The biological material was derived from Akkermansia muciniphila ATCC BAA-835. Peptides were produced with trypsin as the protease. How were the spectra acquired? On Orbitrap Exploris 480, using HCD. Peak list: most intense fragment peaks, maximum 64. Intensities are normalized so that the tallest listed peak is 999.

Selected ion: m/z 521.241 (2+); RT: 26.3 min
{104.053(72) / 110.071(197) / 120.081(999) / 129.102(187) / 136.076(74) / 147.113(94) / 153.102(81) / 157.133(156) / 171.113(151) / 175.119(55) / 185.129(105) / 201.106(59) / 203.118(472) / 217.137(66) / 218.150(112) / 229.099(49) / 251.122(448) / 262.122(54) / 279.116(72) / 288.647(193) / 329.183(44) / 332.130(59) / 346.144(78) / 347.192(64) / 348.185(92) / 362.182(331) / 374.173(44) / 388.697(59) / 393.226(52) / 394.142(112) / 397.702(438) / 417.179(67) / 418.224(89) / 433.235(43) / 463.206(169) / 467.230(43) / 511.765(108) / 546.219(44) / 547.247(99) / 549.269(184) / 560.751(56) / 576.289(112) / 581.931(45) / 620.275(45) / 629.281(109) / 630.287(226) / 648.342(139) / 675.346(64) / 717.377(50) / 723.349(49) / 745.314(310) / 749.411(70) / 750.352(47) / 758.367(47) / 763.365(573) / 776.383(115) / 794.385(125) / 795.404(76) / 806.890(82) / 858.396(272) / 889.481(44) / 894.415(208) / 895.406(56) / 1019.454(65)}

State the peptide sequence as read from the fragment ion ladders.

Precursor at m/z 521.241 and 2+, hence neutral mass 1040.467 Da.

y ladder (C-terminus first), start = water + proton (19.018):
y1 147.113: +128.095 = K
y2 218.150: +71.037 = A
y3 347.192: +129.042 = E
y4 418.224: +71.032 = A
y5 549.269: +131.045 = M
y6 648.342: +99.073 = V
y7 763.365: +115.023 = D
y8 894.415: +131.050 = M
Last y ion to whole peptide (MH+): 147.06 = F

b series (read from the N-terminus; start 1.007, a proton):
b2 279.116: +278.109 = possibly D + Y, or F + M
b3 394.142: +115.026 = D

Peptide: FMDVMAEAK | calculated mass: 1040.467 Da.

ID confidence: near certain, 99%
Matched peaks: F immonium (120.081), y7 (763.365), a2 (251.122), y8 (894.415), y1-H2O (129.102), y5 (549.269), y6 (648.342), b3 (394.142), y2 (218.150), y1 (147.113), y4 (418.224), int(MDV) (346.144), M immonium (104.053), b2 (279.116), int(DVMA) (417.179), y3 (347.192), y4-NH3^2+ (201.106), y3-H2O (329.183)